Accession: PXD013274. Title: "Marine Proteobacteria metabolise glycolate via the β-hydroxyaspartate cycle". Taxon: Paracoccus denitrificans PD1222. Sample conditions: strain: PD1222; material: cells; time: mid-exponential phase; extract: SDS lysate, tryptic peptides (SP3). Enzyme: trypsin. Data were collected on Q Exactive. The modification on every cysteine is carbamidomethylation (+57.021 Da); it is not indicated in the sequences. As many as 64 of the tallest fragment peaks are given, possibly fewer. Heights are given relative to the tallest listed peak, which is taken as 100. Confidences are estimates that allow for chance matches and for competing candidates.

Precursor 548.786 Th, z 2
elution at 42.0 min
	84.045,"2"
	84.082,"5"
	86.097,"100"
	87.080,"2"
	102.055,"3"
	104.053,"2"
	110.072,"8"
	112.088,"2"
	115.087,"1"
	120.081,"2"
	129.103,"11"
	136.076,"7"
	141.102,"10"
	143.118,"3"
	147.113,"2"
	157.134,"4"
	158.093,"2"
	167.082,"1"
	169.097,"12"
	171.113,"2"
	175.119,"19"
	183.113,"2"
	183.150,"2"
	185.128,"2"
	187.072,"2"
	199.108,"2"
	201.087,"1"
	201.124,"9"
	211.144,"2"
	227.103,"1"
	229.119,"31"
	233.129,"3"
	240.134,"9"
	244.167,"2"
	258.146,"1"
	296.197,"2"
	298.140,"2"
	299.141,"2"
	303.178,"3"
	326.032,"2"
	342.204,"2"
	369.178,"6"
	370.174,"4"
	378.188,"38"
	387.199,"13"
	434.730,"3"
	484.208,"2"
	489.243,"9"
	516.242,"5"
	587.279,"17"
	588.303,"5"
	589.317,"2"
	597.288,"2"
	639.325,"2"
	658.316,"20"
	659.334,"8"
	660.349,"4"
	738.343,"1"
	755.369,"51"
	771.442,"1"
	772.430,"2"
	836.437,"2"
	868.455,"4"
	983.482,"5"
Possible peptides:
1. IDLPAAEPDR (0.99)
Chemical formula: C47H77N13O17; Share of listed intensity explained: 77%; Backbone bonds with an ion: 8 of 9; Protein: Elongation factor 4 (lepA, A1BAD7); Protein positions: 151-160; Species: Paracoccus denitrificans
Matched peaks: imm. E-H2O = 84.045 | imm. L/I = 86.097 | imm. E = 102.055 | imm. R-NH3 = 112.088 | PA-CO internal = 141.102 | y1-NH3 = 158.093 | PA internal = 169.097 | y1 = 175.119 | LP-CO internal = 183.150 | EP-CO internal = 199.108 | AE internal = 201.087 | a2 = 201.124 | LP internal = 211.144 | EP internal = 227.103 | b2 = 229.119 | PAA internal = 240.134 | AEP internal = 298.140 | b3 = 342.204 | PAAE internal = 369.178 | y3-NH3 = 370.174 | y7(2+) = 378.188 | y3 = 387.199 | y8(2+) = 434.730 | y4 = 516.242 | y5 = 587.279 | y6 = 658.316 | y7-NH3 = 738.343 | y7 = 755.369 | y8 = 868.455 | y9 = 983.482